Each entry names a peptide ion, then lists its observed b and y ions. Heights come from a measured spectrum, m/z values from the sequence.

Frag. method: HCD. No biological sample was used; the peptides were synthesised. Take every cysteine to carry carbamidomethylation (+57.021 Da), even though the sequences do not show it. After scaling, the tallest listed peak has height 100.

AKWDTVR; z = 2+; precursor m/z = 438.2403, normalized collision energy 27
```
175.119 ... 3 y1
200.139 ... 17 b2
375.235 ... 10 y3
386.219 ... 3 b3
402.722 ... 16 y6^2+
490.262 ... 16 y4
501.246 ... 1 b4
676.341 ... 100 y5
```

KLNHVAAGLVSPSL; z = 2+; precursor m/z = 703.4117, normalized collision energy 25
```
219.134 ... 7 y2
316.187 ... 100 y3
396.230 ... 1 b8^2+
403.219 ... 44 y4
452.772 ... 5 b9^2+
493.288 ... 2 b4
502.306 ... 8 b10^2+
545.822 ... 15 b11^2+
592.357 ... 8 b5
594.348 ... 7 b12^2+
615.371 ... 1 y6
637.864 ... 10 b13^2+
663.394 ... 5 b6
672.393 ... 2 y7
734.431 ... 6 b7
743.430 ... 2 y8
791.452 ... 3 b8
814.467 ... 2 y9
904.536 ... 11 b9
1003.605 ... 31 b10
1090.637 ... 46 b11
```

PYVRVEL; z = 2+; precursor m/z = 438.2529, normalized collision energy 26
```
132.102 ... 8 y1
258.650 ... 2 b4^2+
261.123 ... 21 b2
308.184 ... 2 b5^2+
360.192 ... 2 b3
372.706 ... 26 b6^2+
516.314 ... 13 y4
615.382 ... 91 y5
744.404 ... 13 b6
778.446 ... 100 y6
```

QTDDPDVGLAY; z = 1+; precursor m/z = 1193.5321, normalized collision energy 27
```
182.081 ... 4 y1
230.114 ... 13 b2
253.118 ... 9 y2
345.140 ... 5 b3
460.167 ... 38 b4
522.292 ... 6 y5
557.220 ... 5 b5
672.247 ... 28 b6
734.372 ... 85 y7
771.316 ... 100 b7
828.337 ... 38 b8
941.421 ... 69 b9
1012.458 ... 56 b10
```

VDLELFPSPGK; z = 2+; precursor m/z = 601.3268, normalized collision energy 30
```
147.113 ... 2 y1
204.134 ... 4 y2
215.103 ... 36 b2
301.187 ... 66 y3
328.187 ... 24 b3
388.219 ... 13 y4
457.229 ... 19 b4
485.272 ... 100 y5
494.279 ... 2 y9^2+
570.313 ... 8 b5
632.340 ... 73 y6
717.382 ... 4 b6
745.424 ... 76 y7
874.467 ... 49 y8
987.551 ... 36 y9
1102.578 ... 26 y10
```

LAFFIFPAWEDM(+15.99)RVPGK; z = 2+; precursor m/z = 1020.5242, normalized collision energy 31
```
147.113 ... 2 y1
185.128 ... 6 b2
204.134 ... 2 y2
301.187 ... 26 y3
332.197 ... 31 b3
400.255 ... 4 y4
479.265 ... 53 b4
556.357 ... 2 y5
592.349 ... 25 b5
651.319 ... 22 y11^2+
703.392 ... 16 y6
724.853 ... 27 y12^2+
739.418 ... 9 b6
781.395 ... 5 y13^2+
818.419 ... 7 y7
854.929 ... 11 y14^2+
928.464 ... 6 y15^2+
947.461 ... 9 y8
963.982 ... 2 y16^2+
1133.541 ... 9 y9
1204.578 ... 3 y10
1301.631 ... 100 y11
1448.699 ... 42 y12
1561.783 ... 10 y13
1739.861 ... 2 b14
```

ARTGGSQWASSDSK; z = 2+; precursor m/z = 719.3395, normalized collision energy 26
```
147.113 ... 12 y1
228.146 ... 3 b2
234.145 ... 100 y2
349.172 ... 7 y3
436.204 ... 15 y4
523.236 ... 26 y5
594.273 ... 17 y6
602.771 ... 3 b12^2+
605.770 ... 3 y12^2+
646.287 ... 6 b13^2+
658.327 ... 12 b7
683.821 ... 2 y13^2+
780.352 ... 9 y7
844.406 ... 16 b8
915.443 ... 31 b9
1002.475 ... 15 b10
1089.507 ... 10 b11
1204.534 ... 90 b12
1210.533 ... 8 y12
1291.566 ... 15 b13
```

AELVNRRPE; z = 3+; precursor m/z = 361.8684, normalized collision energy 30
```
201.087 ... 8 b2
245.113 ... 5 y2
336.183 ... 4 y5^2+
385.717 ... 16 y6^2+
401.214 ... 2 y3
442.259 ... 100 y7^2+
506.780 ... 50 y8^2+
```

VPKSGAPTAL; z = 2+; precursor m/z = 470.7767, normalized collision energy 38
```
132.102 ... 100 y1
197.128 ... 16 b2
203.139 ... 59 y2
304.187 ... 4 y3
319.187 ... 10 b7^2+
325.223 ... 9 b3
369.711 ... 2 b8^2+
401.239 ... 29 y4
412.255 ... 6 b4
421.243 ... 2 y9^2+
469.277 ... 4 b5
472.277 ... 2 y5
540.314 ... 69 b6
637.367 ... 3 b7
738.414 ... 20 b8
744.425 ... 11 y8
809.452 ... 13 b9
841.478 ... 18 y9
```

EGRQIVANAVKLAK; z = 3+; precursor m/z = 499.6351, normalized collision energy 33
```
147.113 ... 30 y1
187.071 ... 3 b2
218.150 ... 16 y2
236.119 ... 4 b4^2+
279.702 ... 4 y5^2+
292.661 ... 20 b5^2+
315.221 ... 10 y6^2+
331.234 ... 25 y3
342.195 ... 13 b6^2+
343.172 ... 6 b3
372.242 ... 13 y7^2+
377.714 ... 6 b7^2+
407.761 ... 13 y8^2+
434.735 ... 9 b8^2+
457.295 ... 3 y9^2+
459.329 ... 34 y4
470.254 ... 12 b9^2+
471.231 ... 33 b4
558.397 ... 35 y5
584.315 ... 100 b5
629.434 ... 36 y6
640.378 ... 9 b12^2+
675.896 ... 6 b13^2+
683.383 ... 39 b6
743.477 ... 36 y7
754.421 ... 28 b7
814.515 ... 44 y8
868.464 ... 10 b8
913.583 ... 5 y9
939.501 ... 7 b9
1038.569 ... 8 b10
```

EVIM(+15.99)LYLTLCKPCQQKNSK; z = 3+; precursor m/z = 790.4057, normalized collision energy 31
```
147.113 ... 19 y1
229.118 ... 42 b2
234.145 ... 12 y2
342.202 ... 12 b3
348.188 ... 15 y3
476.283 ... 8 y4
489.238 ... 15 b4
495.245 ... 8 y8^2+
559.293 ... 8 y9^2+
602.322 ... 8 b5
639.308 ... 15 y10^2+
695.850 ... 27 y11^2+
732.400 ... 8 y6
746.374 ... 50 y12^2+
765.385 ... 8 b6
802.916 ... 69 y13^2+
884.448 ... 100 y14^2+
892.431 ... 12 y7
940.990 ... 81 y15^2+
989.483 ... 69 y8
1014.507 ... 38 y16^2+
1071.049 ... 15 y17^2+
1117.578 ... 12 y9
1277.609 ... 23 y10
1390.693 ... 12 y11
1491.741 ... 12 y12
1604.825 ... 8 y13
```